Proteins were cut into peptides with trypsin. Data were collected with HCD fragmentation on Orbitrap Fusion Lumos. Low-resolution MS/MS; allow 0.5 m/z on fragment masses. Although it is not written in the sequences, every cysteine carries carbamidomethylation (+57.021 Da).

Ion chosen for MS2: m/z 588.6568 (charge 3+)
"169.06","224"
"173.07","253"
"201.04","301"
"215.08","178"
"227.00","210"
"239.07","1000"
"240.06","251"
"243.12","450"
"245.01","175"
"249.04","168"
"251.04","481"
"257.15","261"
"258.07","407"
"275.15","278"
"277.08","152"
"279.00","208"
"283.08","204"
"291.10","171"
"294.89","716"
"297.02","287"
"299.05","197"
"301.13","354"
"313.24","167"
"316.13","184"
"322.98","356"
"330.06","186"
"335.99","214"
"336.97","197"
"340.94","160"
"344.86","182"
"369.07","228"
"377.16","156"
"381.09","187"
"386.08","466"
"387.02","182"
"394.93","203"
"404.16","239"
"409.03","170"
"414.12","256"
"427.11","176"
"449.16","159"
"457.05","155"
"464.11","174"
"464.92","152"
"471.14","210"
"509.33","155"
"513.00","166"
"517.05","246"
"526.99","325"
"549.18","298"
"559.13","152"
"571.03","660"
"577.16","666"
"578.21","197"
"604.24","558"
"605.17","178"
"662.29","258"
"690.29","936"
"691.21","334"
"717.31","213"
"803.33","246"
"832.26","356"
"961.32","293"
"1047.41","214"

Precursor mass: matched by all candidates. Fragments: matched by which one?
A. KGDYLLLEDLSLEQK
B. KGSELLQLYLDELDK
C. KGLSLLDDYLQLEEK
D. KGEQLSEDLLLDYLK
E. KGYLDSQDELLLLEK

Answer: A (KGDYLLLEDLSLEQK). For the b and y ions, the match counts are 13 for A, 2 for B, 4 for C, 3 for D and 1 for E.

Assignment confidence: 99%
Interpreted peaks:
275.15	y2
404.16	y3
517.05	y4
604.24	y5
717.31	y6
832.26	y7
961.32	y8
301.13	b3
464.11	b4
577.16	b5
690.29	b6
803.33	b7
1047.41	b9
257.15	y2-H2O
169.06	b2-NH3
283.08	b3-H2O
559.13	b5-H2O
578.21	b5 iso1
605.17	y5 iso1
691.21	b6 iso1